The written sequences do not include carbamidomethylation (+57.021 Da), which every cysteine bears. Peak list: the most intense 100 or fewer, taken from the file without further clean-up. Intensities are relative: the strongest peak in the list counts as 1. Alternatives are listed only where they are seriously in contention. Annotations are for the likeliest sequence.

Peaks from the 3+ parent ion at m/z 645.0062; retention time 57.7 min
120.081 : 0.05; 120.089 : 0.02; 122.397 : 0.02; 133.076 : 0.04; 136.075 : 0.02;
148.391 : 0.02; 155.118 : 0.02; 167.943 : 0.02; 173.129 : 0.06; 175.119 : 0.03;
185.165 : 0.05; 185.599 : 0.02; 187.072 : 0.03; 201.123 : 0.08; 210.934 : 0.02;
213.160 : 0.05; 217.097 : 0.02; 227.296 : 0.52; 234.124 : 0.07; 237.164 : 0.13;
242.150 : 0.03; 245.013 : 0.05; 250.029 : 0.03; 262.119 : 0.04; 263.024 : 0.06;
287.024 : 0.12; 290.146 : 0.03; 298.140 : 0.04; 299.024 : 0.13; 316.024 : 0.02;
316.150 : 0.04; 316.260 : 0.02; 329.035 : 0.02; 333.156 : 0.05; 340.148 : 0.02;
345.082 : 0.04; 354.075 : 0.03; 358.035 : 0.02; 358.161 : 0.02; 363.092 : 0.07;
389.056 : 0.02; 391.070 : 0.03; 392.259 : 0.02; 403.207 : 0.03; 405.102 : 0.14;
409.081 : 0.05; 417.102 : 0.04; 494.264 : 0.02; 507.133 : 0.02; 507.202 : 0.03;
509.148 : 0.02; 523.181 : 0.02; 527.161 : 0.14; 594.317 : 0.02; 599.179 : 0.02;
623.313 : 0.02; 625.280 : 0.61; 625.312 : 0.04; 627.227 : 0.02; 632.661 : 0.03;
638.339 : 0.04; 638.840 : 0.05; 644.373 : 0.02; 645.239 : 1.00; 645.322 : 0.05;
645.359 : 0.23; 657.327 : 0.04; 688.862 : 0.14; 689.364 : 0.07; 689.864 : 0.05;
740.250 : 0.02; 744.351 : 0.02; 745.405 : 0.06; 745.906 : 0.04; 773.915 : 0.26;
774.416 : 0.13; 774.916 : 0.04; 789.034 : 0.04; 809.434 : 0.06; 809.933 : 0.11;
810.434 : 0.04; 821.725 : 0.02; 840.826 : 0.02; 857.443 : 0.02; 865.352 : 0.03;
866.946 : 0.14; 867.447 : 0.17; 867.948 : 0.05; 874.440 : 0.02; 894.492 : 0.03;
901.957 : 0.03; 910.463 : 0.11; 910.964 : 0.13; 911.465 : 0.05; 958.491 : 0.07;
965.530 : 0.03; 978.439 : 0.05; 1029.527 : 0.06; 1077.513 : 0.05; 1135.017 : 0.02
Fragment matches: 175.119 y1 +R, 290.146 y2 +D, 638.339 y10^2, 688.862 y11^2 +T, 745.405 y12^2 +I, 773.915 y13^2 +G, 809.434 y14^2 +A, 866.946 y15^2 +D, 910.463 y16^2 +S, 201.123 b2 +LS, 316.150 b3 +D, 901.957 y16-NH3^2, 298.140 b3-H2O, 173.129 a2, 242.150 internal AGI, 120.081 Imm-F, 638.840 y10^2 isotope, 689.364 y11^2 isotope, 689.864 y11^2 2nd isotope, 745.906 y12^2 isotope, 774.416 y13^2 isotope, 774.916 y13^2 2nd isotope, 809.933 y14^2 isotope, 810.434 y14^2 2nd isotope, 867.447 y15^2 isotope, 867.948 y15^2 2nd isotope, 910.964 y16^2 isotope, 911.465 y16^2 2nd isotope
Shortlist:
#1 LSDAGITPLFLTRQ[+0.9840]EDR - high, 90%
Elemental formula: C84H137N23O29 | Calculated mass: 1931.9953 Da | Bonds covered: 9 of 16 | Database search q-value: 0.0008 | Protein match: Collagen alpha-3(VI) chain (COL6A3, P12111) | Order not fixed by the main ion series: P8-E15

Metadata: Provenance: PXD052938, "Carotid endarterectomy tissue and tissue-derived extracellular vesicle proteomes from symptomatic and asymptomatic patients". Sample from Homo sapiens. The digesting enzyme was trypsin. Acquisition details: instrument Orbitrap Exploris 480, fragmentation HCD.